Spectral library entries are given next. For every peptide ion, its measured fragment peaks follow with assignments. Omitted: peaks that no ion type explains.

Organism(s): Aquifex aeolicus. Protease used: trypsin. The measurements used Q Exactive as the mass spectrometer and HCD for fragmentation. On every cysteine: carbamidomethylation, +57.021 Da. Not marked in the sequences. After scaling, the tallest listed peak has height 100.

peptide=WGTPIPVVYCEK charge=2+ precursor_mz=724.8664
159.091 24 imm(W)
244.109 21 b2
345.156 23 b3
436.185 10 y3
447.724 22 y7^2+
594.812 9 y10-17^2+
599.251 25 y4
698.322 22 y5
797.387 10 y6
894.437 100 y7
1104.573 31 y9
ID confidence: firm

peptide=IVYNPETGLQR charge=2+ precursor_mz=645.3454
175.119 7 y1
185.165 45 a2
213.159 36 b2
227.102 5 internal PE
250.119 7 internal YN-28
278.113 15 internal YN
376.225 6 b3
400.716 27 y7^2+
473.280 5 y4
574.329 13 y5
685.365 2 y6-18
703.378 7 y6
783.400 3 y7-17
800.426 100 y7
914.468 33 y8
1060.496 3 y9-17
1077.531 59 y9
1176.590 5 y10
ID confidence: firm

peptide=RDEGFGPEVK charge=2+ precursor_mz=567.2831
155.081 4 internal GP
201.122 10 internal EV-28
227.102 5 internal PE
229.117 7 internal EV
246.181 35 y2
272.134 3 b2
284.122 6 internal GPE
380.175 4 b7^2+
401.177 6 b3
435.689 4 b8-18^2+
529.297 6 y5
558.276 6 precursor-18^2+
558.767 12 precursor-17^2+
605.264 12 b5
662.288 42 b6
860.388 16 a8
871.352 8 b8-17
888.384 100 b8
959.452 12 y9-18
987.443 28 b9
ID confidence: firm

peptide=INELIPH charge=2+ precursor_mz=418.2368
156.077 29 y1
200.140 7 a2
211.107 9 b2-17
228.135 12 b2
235.120 32 y2-18
253.129 100 y2
357.176 19 b3
366.217 7 y3
608.341 18 y5
722.379 11 y6
ID confidence: firm

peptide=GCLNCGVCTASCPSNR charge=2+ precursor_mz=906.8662
218.059 51 b2
473.249 68 y4
633.273 26 y5
720.308 53 y6
791.352 41 y7
892.399 31 y8
1052.426 100 y9
1151.494 25 y10
1208.516 65 y11
1482.580 34 y13
ID confidence: firm

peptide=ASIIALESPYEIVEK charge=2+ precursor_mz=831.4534
157.133 19 internal IA-28
185.129 30 internal IA
199.180 14 internal II-28
201.124 12 internal SI
215.139 13 internal LE-28
227.175 12 internal II
243.134 12 internal LE
244.165 14 a3
254.150 100 b3-18
258.144 12 y2-18
272.160 51 b3
276.155 10 y2
296.197 18 internal SII-18
298.213 13 internal IIA
314.207 9 internal SII
357.249 18 a4
367.234 22 b4-18
375.223 17 y3
385.246 29 b4
390.163 12 internal PYE
428.288 10 a5
438.271 28 b5-18
456.283 25 b5
477.199 13 internal ESPY
488.309 17 y4
503.250 16 internal PYEI
602.321 9 internal PYEIV
617.353 9 y5
822.450 17 precursor-18^2+
877.467 47 y7
964.497 72 y8
1075.539 16 y9-18
1093.544 56 y9
1188.606 27 y10-18
1206.624 59 y10
1277.661 75 y11
1390.739 16 y12
1391.744 16 y12 isotope
ID confidence: firm